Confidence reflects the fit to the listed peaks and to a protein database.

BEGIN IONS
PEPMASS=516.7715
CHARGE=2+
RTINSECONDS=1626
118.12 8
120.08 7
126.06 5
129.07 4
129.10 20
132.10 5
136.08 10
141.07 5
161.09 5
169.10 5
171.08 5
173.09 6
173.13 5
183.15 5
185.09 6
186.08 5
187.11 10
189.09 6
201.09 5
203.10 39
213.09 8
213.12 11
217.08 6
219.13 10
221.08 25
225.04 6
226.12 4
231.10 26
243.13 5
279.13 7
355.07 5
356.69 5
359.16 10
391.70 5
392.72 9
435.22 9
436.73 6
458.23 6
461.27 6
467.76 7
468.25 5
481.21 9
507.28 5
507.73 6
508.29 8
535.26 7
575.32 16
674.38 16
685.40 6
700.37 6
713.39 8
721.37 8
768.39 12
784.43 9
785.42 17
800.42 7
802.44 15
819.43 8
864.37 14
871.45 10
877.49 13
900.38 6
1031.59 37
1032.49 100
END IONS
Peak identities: y1 (132.10), a2 (203.10), b2-H2O (213.09), y2 (219.13), b2 (231.10), b3 (359.16), y7-H2O++ (392.72), b4 (458.23), y4 (461.27), y5 (575.32), y6 (674.38), b6 (700.37), y7-H2O (784.43), y7-NH3 (785.42), y7 (802.44)
First choice: TEQVNKNSI [0.99]
Modified residues: none | Elemental formula: C42H73N13O17 | Share of listed intensity explained: 29% | Bond coverage: 7 of 8 | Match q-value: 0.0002 | Species: Homo sapiens | Residues the ladder does not order: T1-E2

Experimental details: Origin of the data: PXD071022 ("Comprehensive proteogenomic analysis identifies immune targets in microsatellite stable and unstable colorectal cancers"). The sample material stems from Homo sapiens. Proteolytic digestion was not part of the sample preparation. Data acquired on Orbitrap Ascend.